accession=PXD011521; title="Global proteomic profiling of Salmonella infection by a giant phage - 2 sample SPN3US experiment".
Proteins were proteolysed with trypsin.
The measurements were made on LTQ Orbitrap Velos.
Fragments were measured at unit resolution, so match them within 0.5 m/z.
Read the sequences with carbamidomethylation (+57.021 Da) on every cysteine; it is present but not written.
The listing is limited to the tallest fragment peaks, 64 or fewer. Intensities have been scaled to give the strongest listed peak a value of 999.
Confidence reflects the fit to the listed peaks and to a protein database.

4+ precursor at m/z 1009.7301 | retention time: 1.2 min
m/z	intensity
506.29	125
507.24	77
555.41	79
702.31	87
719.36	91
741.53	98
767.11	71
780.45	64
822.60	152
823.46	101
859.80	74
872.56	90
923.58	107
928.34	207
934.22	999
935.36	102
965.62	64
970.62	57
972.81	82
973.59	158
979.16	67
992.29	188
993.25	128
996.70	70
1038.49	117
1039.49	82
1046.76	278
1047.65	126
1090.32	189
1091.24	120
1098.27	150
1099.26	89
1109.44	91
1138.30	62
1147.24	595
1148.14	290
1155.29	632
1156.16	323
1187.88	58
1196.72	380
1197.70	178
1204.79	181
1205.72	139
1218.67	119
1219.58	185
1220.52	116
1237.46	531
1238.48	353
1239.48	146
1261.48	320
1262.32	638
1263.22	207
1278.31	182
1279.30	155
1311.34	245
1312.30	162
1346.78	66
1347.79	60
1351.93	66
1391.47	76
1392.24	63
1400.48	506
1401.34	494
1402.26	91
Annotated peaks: 1046.76 [y19^2], 1090.32 [y20^2], 1147.24 [y21^2], 1196.72 [y22^2], 1278.31 [y23^2], 1351.93 [y24^2], 1400.48 [y25^2], 934.22 [y25^3], 1038.49 [b11], 1109.44 [b12], 555.41 [b12^2], 1237.46 [b13], 972.81 [b19^2], 1138.30 [y21-H2O^2], 1219.58 [b13-H2O], 1039.49 [b11+i], 1238.48 [b13+i]
Candidate: YPTAGSSSASEAQPFYVNSPYGITLAHN[Deamidated]GNLTNAHELR
Assignment confidence: 30%
Could also be: YPTAGSSSASEAQPFYVNSPYGITLAHNGN[Deamidated]LTNAHELR (5%)
The site of the modification is ambiguous.